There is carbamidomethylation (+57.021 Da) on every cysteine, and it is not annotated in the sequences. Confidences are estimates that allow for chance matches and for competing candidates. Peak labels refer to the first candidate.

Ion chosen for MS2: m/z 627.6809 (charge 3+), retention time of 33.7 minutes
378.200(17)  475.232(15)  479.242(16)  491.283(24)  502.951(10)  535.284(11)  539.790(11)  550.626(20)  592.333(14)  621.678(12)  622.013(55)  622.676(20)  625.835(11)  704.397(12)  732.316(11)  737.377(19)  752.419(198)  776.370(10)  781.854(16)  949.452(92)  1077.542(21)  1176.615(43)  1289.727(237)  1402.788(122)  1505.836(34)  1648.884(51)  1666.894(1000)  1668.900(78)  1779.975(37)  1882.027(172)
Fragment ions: [(378.200, "b3"), (475.232, "y8++"), (479.242, "b4"), (491.283, "internal-LYTL"), (592.333, "b5"), (621.678, "precursor-H2O+++"), (737.377, "y6"), (752.419, "y13++"), (949.452, "y8"), (1077.542, "y9"), (1176.615, "y10"), (1402.788, "y12"), (1648.884, "y14-H2O"), (1666.894, "y14"), (1779.975, "y15")]
Potential peptides: {"TLYTLIVKPDNSFELK": "99%"}
Calculated monoisotopic mass: 1880.0295 Da; Mass error: -4.6 ppm; Matched intensity: 70%; Protein match: Calnexin (PDIGIT_LOCUS5204, A0A9W4U9Y6); Observed mass: 1880.021 Da; Termini: one end was not made by the enzyme; Residues the ladder does not order: P9-D10, N11-K16

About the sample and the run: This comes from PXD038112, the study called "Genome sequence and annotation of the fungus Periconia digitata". The biological source of the sample is Periconia digitata. Sample details: strain: Y3 (CNCM I-4278); material: mycelium. Digestion enzyme: trypsin. MS used: timsTOF Pro.